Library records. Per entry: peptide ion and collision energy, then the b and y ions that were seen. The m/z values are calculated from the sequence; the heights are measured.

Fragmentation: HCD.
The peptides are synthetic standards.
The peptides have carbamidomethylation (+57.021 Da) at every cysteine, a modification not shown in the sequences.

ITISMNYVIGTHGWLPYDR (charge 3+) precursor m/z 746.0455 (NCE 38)
175.119 (0.58) (y1)
215.139 (0.69) (b2)
453.209 (0.02) (y3)
522.257 (0.19) (y8^2)
550.262 (1.00) (y4)
572.780 (0.02) (y9^2)
601.291 (0.13) (y10^2)
657.833 (0.15) (y11^2)
663.346 (0.30) (y5)
707.367 (0.07) (y12^2)
788.899 (0.07) (y13^2)
845.920 (0.02) (y14^2)
849.425 (0.21) (y6)
906.447 (0.68) (y7)
954.957 (0.03) (y16^2)
1043.506 (0.35) (y8)
1144.553 (0.15) (y9)
1201.575 (0.73) (y10)
1314.659 (0.52) (y11)
1413.727 (0.14) (y12)
1576.791 (0.02) (y13)

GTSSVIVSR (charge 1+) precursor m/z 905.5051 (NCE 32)
175.119 (1.00) (y1)
262.151 (0.27) (y2)
333.140 (0.22) (b4)
361.219 (0.21) (y3)
432.209 (0.58) (b5)
474.303 (0.12) (y4)
545.293 (0.43) (b6)
573.372 (0.09) (y5)
644.361 (0.19) (b7)
660.404 (0.11) (y6)
747.436 (0.10) (y7)

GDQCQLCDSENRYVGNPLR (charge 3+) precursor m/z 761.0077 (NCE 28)
173.056 (0.08) (b2)
175.119 (0.03) (y1)
301.114 (0.14) (b3)
385.256 (0.02) (y3)
461.145 (0.10) (b4)
487.780 (0.02) (y8^2)
499.299 (0.01) (y4)
544.802 (0.11) (y9^2)
556.320 (0.11) (y5)
589.203 (0.05) (b5)
609.323 (0.05) (y10^2)
652.839 (0.25) (y11^2)
702.288 (0.07) (b6)
710.352 (0.31) (y12^2)
790.368 (1.00) (y13^2)
818.452 (0.03) (y7)
846.910 (0.82) (y14^2)
862.318 (0.01) (b7)
863.351 (0.01) (b14^2)
910.939 (0.52) (y15^2)
990.954 (0.55) (y16^2)
1054.984 (0.04) (y17^2)

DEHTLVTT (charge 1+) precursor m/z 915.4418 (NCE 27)
382.136 (0.31) (b3)
483.183 (0.71) (b4)
534.313 (0.03) (y5)
596.267 (0.80) (b5)
671.372 (0.12) (y6)
695.336 (1.00) (b6)
796.384 (0.24) (b7)

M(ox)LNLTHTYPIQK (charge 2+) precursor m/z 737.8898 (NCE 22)
147.113 (0.26) (y1)
261.127 (0.29) (b2)
275.171 (0.42) (y2)
375.170 (0.22) (b3)
388.255 (0.05) (y3)
485.308 (1.00) (y4)
488.254 (0.18) (b4)
544.266 (0.13) (b9^2)
589.301 (0.17) (b5)
607.830 (0.42) (y10^2)
648.372 (0.20) (y5)
664.837 (0.28) (b11^2)
726.360 (0.18) (b6)
749.419 (0.27) (y6)
827.408 (0.16) (b7)
886.478 (0.49) (y7)
987.526 (0.40) (y8)
990.471 (0.76) (b8)
1100.610 (0.15) (y9)
1200.608 (0.51) (b10)
1214.653 (0.27) (y10)
1328.667 (0.34) (b11)

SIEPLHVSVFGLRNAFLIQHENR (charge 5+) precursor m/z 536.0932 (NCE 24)
201.123 (1.00) (b2)
278.135 (0.09) (y4^2)
289.162 (0.07) (y2)
330.166 (0.09) (b3)
418.204 (0.11) (y3)
455.249 (0.09) (y7^2)
523.287 (0.09) (y13^3)
555.263 (0.32) (y4)
605.332 (0.17) (y15^3)
627.684 (0.16) (b17^3)
634.343 (0.48) (y16^3)
667.366 (0.38) (y17^3)
683.322 (0.10) (y5)
713.052 (0.25) (y18^3)
775.428 (0.12) (b14^2)
796.406 (0.14) (y6)
863.462 (0.09) (b8)

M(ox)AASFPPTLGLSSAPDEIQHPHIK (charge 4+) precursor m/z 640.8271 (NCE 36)
147.113 (0.20) (y1)
219.080 (0.44) (b2)
260.197 (0.23) (y2)
290.117 (0.26) (b3)
377.149 (0.04) (b4)
397.256 (0.24) (y3)
494.309 (1.00) (y4)
524.217 (0.33) (b5)
558.793 (0.05) (y9^2)
607.320 (0.95) (y10^2)
621.270 (0.10) (b6)
631.367 (0.20) (y5)
642.838 (0.22) (y11^2)
686.354 (0.04) (y12^2)
729.870 (0.23) (y13^2)
759.426 (0.18) (y6)
786.412 (0.05) (y14^2)
814.923 (0.11) (y15^2)
819.371 (0.15) (b8)
872.510 (0.22) (y7)
989.476 (0.10) (b10)
1001.553 (0.22) (y8)
1116.580 (0.24) (y9)
1213.632 (0.89) (y10)
1284.670 (0.09) (y11)
1371.702 (0.04) (y12)
1458.734 (0.05) (y13)

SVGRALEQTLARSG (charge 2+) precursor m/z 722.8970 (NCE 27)
187.108 (0.19) (b2)
319.172 (0.19) (y3)
400.230 (0.40) (b4)
641.865 (1.00) (b12^2)
685.381 (0.47) (b13^2)
713.394 (0.75) (b7)
732.400 (0.84) (y7)
861.442 (0.28) (y8)
942.500 (0.28) (b9)
974.527 (0.33) (y9)
1045.564 (0.33) (y10)
1126.621 (0.20) (b11)